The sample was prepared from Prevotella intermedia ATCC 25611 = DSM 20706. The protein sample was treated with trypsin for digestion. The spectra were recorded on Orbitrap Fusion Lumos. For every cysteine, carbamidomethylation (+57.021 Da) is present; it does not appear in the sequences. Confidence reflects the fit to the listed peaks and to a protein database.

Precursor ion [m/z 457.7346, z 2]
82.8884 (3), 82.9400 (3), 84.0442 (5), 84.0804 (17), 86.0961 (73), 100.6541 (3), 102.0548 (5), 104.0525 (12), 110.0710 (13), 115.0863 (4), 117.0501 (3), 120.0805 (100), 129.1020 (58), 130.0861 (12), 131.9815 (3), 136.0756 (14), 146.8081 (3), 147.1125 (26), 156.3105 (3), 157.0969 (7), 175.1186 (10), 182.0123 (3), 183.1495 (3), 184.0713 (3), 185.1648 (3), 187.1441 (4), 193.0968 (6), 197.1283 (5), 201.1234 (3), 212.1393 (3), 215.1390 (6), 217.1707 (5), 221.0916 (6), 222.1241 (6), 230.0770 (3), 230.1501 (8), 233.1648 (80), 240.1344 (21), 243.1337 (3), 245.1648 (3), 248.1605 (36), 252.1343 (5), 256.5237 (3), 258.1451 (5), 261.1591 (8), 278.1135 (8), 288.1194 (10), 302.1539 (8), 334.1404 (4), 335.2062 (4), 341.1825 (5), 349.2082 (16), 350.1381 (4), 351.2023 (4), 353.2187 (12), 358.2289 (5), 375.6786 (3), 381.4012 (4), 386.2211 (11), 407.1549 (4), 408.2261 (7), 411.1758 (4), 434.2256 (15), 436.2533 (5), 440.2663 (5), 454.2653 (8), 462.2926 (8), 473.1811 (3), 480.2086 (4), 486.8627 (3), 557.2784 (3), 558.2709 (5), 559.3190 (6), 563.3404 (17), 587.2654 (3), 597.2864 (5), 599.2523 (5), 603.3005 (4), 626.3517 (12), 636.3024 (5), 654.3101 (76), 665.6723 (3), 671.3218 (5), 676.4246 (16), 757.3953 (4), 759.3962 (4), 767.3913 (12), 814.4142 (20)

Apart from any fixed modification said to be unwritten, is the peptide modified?
No.

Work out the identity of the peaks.
immonium E-H2O at 84.0442, immonium K-NH3 at 84.0804, immonium L/I at 86.0961, immonium E at 102.0548, immonium F at 120.0805, y1-H2O at 129.1020, y1-NH3 at 130.0861, immonium Y at 136.0756, y1 at 147.1125, internal-GY-CO at 193.0968, internal-GY at 221.0916, y2-H2O at 230.1501, a2 at 233.1648, y2 at 248.1605, b2 at 261.1591, internal-GYG at 278.1135, internal-GET at 288.1194, internal-GYGE at 407.1549, y4 at 434.2256, y5 at 597.2864, y6-H2O at 636.3024, y6 at 654.3101, y7 at 767.3913

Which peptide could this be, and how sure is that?
1) FIGYGETK, probability 99%

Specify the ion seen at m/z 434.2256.
The m/z 434.2256 peak is y4, meaning the last 4 residues (GETK), charge 1+.

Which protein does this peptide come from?
3-deoxy-D-manno-octulosonic acid transferase (CTM58_06685, A0A2M8TV24), residues 222 to 229; number of other genes with the same peptide: 6.

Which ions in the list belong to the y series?
y1, y2, y4, y5, y6 and y7.

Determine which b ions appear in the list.
b2.